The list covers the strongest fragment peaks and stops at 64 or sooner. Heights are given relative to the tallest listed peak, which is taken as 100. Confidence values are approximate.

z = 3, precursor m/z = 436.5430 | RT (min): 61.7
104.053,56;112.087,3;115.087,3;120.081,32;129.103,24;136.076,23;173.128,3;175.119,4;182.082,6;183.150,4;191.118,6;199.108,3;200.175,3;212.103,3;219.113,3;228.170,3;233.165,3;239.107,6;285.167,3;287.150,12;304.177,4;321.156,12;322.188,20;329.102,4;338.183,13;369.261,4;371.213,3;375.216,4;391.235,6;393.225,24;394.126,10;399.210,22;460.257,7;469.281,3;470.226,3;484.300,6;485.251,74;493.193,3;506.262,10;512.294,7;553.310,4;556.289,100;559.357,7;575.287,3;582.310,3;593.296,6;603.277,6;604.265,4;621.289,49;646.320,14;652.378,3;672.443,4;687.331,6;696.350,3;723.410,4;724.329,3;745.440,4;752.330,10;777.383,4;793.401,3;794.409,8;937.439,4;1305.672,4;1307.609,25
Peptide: KVYDDMAFRY (almost certain)
Molecular formula: C60H86N14O17S
Calculated monoisotopic mass: 1306.6016 Da
Share of listed intensity explained: 66%
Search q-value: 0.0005
Stretches of unproven order: K1-V2
Labelled peaks:
- immonium M, 104.053
- immonium R-NH3, 112.087
- immonium F, 120.081
- immonium Y, 136.076
- y1, 182.082
- AF-CO internal, 191.118
- a2, 200.175
- AF internal, 219.113
- b2, 228.170
- FR internal, 304.177
- y2-NH3, 321.156
- y2, 338.183
- AFR internal, 375.216
- b3, 391.235
- YDD internal, 394.126
- y3, 485.251
- VYDD internal, 493.193
- b4, 506.262
- y4, 556.289
- a5, 593.296
- b5-H2O, 603.277
- b5-NH3, 604.265
- b5, 621.289
- y5, 687.331
- b6, 752.330
- precursor, 1307.609

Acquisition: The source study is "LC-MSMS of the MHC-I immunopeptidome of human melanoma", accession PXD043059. The specimen is from Homo sapiens. Sample details: extract: MHC class I immunoprecipitated peptides. The experiment did not involve protease digestion of the sample. The mass spectrometer used for acquisition was orbitrap.